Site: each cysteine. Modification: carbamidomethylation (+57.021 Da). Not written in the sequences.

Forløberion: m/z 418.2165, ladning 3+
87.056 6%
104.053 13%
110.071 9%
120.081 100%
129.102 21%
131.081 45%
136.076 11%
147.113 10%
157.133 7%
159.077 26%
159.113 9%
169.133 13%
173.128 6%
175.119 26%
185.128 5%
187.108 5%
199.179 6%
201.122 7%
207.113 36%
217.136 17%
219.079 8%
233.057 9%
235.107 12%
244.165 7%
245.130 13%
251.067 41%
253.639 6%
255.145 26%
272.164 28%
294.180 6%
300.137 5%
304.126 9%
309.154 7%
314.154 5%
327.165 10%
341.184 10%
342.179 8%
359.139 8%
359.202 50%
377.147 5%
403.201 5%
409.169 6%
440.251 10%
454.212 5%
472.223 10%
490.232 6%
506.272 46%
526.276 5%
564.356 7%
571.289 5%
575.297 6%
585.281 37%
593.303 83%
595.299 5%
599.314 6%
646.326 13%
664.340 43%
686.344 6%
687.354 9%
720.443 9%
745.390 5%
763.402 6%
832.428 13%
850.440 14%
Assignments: 175.119 is y1 +R, 359.202 is y3 +SP, 506.272 is y4 +F, 253.639 is y4++, 593.303 is y5 +S, 664.340 is y6 +A, 763.402 is y7 +V, 850.440 is y8 +S, 159.077 is b2 +SA, 403.201 is b4 +IM, 490.232 is b5 +S, 255.145 is y2-NH3, 342.179 is y3-NH3, 575.297 is y5-H2O, 646.326 is y6-H2O, 832.428 is y8-H2O, 472.223 is b5-H2O, 571.289 is b6-H2O, 131.081 is a2, 244.165 is a3, 157.133 is internal AI-CO, 159.113 is internal SV-CO, 185.128 is internal AI, 187.108 is internal SV, 207.113 is internal SF-CO, 217.136 is internal IM-CO, 219.079 is internal MS, 235.107 is internal SF, 245.130 is internal IM, 104.053 is imm(M), 120.081 is imm(F)
Match: SAIMSVASFSPR, probability 99%
Molecular formula: C54H89N15O17S
Theoretical neutral mass: 1251.6282 Da
Cleavages seen: 8 of 11
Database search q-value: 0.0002
Neutral mass: 1251.628 Da
Order not shown by the fragments: S1-A2, I3-M4, S10-P11

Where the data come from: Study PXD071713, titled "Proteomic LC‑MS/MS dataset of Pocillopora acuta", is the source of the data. The sample material stems from Pocillopora acuta. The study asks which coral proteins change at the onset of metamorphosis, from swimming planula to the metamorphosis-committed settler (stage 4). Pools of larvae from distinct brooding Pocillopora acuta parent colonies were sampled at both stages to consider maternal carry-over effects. Conditions of this sample: material: whole larvae (pool of 10); time: stage 4 settler. Enzymatic digestion was performed using trypsin. Run on Q Exactive HF, fragmented with HCD.